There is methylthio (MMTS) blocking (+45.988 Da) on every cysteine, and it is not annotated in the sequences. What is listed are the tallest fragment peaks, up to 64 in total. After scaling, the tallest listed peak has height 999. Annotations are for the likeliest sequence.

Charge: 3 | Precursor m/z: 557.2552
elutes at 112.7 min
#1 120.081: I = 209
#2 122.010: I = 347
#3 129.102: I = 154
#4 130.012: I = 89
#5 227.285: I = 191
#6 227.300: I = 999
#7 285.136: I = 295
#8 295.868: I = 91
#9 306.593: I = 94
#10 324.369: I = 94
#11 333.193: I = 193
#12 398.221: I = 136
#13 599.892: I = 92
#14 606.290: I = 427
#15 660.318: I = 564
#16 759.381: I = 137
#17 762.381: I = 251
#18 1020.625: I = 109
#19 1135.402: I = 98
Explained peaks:
y2 +WK	333.193
y5 +SAD	606.290
y7 +GV	762.381
b2 +HF	285.136
b3 +L	398.221
b5 +FD	660.318
b6 +V	759.381
y1-18	129.102
Imm-F	120.081
Possible peptides:
#1 HFLFDVCGVSADWK, secure, 99%
Chemical formula: C77H108N18O20S2 | Calculated monoisotopic mass: 1668.7429 Da | Error: +0.5 ppm | Explained intensity: 52% | Backbone bonds with an ion: 7 of 13 | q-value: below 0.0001 | Order not shown by the fragments: H1-F2, F4-D5, G8-V9, S10-D12, W13-K14

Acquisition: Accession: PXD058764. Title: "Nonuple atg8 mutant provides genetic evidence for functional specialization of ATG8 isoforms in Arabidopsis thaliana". The analysed material came from Arabidopsis thaliana. Conditions of this sample: strain: Col-0; material: seedlings, 7-day-old; extract: streptavidin pull-down of biotinylated proteins, on-bead trypsin digest. Proteolysis was carried out with trypsin. The peptide ions were fragmented by HCD; the mass spectrometer was Orbitrap Exploris 480.